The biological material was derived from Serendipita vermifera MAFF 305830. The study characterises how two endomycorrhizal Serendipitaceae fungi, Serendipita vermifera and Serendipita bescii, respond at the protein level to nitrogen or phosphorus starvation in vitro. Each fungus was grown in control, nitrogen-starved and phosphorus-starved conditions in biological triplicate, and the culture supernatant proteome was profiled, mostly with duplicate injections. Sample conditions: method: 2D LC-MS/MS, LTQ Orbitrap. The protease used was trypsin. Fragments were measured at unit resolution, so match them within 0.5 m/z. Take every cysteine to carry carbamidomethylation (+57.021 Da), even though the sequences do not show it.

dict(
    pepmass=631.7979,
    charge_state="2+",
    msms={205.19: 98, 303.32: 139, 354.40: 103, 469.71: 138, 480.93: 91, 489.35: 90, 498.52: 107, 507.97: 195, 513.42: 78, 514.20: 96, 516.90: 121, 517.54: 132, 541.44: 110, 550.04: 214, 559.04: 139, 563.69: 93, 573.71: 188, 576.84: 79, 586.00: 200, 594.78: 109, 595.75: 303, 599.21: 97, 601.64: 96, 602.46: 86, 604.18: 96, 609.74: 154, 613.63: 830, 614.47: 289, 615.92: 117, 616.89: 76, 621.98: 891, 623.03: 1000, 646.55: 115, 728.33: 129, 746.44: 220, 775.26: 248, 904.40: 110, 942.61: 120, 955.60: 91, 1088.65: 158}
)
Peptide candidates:
1) AGETEEETLQR (99%)
Mods: none
Formula: C50H83N15O23
Monoisotopic mass: 1261.5786 Da
Intensity explained: 27%
Bond coverage: 5 of 10
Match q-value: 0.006
Protein match: STI1 domain-containing protein (M408DRAFT_328719, A0A0C2XK81)
Species: Serendipita vermifera
Measured neutral mass: 1261.581 Da
Residues the ladder does not order: A1-T4, T8-L9
Explained peaks: 623.03 -> p-H2O^2+, 746.44 -> b7, 1088.65 -> b10, 303.32 -> y2, 517.54 -> y4, 728.33 -> b7-H2O, 942.61 -> b9-H2O, 646.55 -> y5, 904.40 -> y7